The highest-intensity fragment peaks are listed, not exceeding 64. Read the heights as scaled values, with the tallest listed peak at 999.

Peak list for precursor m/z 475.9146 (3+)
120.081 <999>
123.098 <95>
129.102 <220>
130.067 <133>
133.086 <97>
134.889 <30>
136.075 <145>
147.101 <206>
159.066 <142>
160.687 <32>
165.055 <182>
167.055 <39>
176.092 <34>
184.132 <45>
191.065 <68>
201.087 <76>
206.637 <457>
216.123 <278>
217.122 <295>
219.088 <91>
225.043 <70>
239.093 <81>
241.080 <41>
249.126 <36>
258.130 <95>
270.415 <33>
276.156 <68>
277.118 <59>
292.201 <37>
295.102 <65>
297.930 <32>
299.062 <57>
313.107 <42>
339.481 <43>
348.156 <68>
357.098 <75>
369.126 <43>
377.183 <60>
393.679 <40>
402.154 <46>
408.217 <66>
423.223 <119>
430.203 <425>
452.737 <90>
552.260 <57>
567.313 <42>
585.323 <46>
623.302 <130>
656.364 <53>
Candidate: KVIDEAFAEFEK
Chance of being right: 99%
Modified residues: none
Elemental formula: C66H100N14O21
Precursor error: +2.3 ppm
Explained intensity: 33%
Cleavages seen: 6 of 11
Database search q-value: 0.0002
Measured neutral mass: 1424.722 Da
Residues whose order the peaks leave open: K1-E5, E11-K12
Annotated peaks: 120.081: imm(F); 129.102: y1-H2O; 130.067: y2-NH3++; 276.156: y2; 348.156: EAF internal; 423.223: y3; 552.260: y4; 567.313: b5-H2O; 585.323: b5; 623.302: y5; 656.364: b6

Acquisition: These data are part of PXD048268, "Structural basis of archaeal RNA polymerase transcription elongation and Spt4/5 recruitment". Sample: Pyrococcus furiosus. Conditions of this sample: strain: HisOnly; material: His-tag affinity eluate from cell lysate; genotype: plasmid expressing 6xHis-tag only; treatment: pulldown bait: His-tag only (control); time: 12 hours growth; medium: half-strength SME with yeast extract, peptone, pyruvate; setting: 95 °C, anaerobic. The proteins underwent trypsin digestion. Instrument of acquisition: Q Exactive HF.